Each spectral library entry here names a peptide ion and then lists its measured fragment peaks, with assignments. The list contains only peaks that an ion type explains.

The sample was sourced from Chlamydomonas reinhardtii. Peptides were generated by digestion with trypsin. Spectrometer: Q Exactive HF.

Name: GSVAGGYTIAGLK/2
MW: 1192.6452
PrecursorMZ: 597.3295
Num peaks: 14
129.103 5 y1-18
130.087 2 y1-17
136.076 5 imm(Y)
147.113 3 y1
197.128 3 internal-TI-18
215.140 2 internal-TI
226.119 16 b3-18
244.131 3 b3
317.218 9 y3
388.255 15 y4
602.383 9 y6
822.477 10 y8
879.485 84 y9
950.527 100 y10
Probability: 0.99

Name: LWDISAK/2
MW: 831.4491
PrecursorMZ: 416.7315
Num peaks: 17
129.103 10 y1-18
130.087 5 y1-17
147.113 12 y1
159.092 9 imm(W)
201.124 18 y2-17
218.150 17 y2
229.119 9 internal-DI
272.177 21 a2
287.172 5 y3-18
298.140 12 internal-DIS-18
300.172 7 b2
302.114 19 internal-WD
305.182 52 y3
316.151 9 internal-DIS
351.678 6 y6-17^2+
533.294 100 y5
719.374 100 y6
Probability: 0.95